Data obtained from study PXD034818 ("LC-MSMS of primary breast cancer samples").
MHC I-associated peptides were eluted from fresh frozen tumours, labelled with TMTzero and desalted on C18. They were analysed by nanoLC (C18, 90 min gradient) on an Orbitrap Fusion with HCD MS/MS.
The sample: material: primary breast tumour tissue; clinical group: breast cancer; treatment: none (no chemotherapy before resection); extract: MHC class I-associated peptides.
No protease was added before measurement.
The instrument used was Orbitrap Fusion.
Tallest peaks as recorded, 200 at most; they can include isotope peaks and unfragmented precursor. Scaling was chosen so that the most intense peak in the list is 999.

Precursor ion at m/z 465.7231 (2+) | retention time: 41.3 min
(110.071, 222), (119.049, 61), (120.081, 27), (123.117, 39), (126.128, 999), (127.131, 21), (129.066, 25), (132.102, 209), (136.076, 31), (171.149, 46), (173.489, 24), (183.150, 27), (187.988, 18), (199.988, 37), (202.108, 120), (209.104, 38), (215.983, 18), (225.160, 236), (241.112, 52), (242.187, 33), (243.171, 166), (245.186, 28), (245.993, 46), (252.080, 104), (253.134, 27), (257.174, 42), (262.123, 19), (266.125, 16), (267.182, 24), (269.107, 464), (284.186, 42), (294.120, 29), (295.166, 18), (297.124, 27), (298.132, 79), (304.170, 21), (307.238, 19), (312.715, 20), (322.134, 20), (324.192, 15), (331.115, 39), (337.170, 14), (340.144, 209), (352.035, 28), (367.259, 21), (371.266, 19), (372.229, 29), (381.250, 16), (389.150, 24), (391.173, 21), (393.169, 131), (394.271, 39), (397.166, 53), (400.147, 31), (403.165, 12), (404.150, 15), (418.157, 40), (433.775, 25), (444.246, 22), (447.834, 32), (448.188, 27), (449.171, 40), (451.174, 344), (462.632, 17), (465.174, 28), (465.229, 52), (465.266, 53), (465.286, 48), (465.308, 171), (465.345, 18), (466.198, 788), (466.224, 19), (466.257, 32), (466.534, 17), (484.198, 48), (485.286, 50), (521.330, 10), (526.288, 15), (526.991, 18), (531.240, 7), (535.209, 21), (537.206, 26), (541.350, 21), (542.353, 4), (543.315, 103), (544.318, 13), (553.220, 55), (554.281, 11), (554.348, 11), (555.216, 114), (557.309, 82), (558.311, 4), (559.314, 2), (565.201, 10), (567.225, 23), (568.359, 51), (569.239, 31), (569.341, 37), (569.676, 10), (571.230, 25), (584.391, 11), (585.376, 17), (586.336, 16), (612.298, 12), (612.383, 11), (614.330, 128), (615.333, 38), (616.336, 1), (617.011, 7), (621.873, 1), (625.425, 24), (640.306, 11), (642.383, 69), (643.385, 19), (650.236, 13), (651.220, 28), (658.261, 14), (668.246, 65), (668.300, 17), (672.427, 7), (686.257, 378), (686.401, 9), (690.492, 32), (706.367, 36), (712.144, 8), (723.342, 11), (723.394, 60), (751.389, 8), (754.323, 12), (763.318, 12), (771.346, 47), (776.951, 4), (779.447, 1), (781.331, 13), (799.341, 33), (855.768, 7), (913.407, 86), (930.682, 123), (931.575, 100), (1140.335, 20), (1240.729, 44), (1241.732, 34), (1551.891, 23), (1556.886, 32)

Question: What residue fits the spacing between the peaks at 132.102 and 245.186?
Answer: The interval measures 113.084 and matches leucine or isoleucine (L/I), residue mass 113.084.

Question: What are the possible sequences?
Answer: MHAGSSDLL, 99%

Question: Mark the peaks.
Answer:
m/z 110.07: imm. H
m/z 132.10: y1
m/z 241.11: a2
m/z 245.19: y2
m/z 266.13: HAG internal
m/z 269.11: b2
m/z 322.13: b3-H2O
m/z 340.14: b3
m/z 391.17: b8-H2O++
m/z 397.17: b4
m/z 484.20: b5
m/z 553.22: b6-H2O
m/z 571.23: b6
m/z 658.26: a7
m/z 668.25: b7-H2O
m/z 686.26: b7
m/z 771.35: a8
m/z 781.33: b8-H2O
m/z 799.34: b8

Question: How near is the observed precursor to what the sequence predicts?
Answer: That is an error of +4.3 ppm, since the calculated m/z is 465.7211.

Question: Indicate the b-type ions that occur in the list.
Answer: b2, b3, b4, b5, b6, b7 and b8.

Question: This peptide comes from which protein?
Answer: Golgi-specific brefeldin A-resistance guanine nucleotide exchange factor 1 (GBF1, Q92538), residues 1656 to 1664.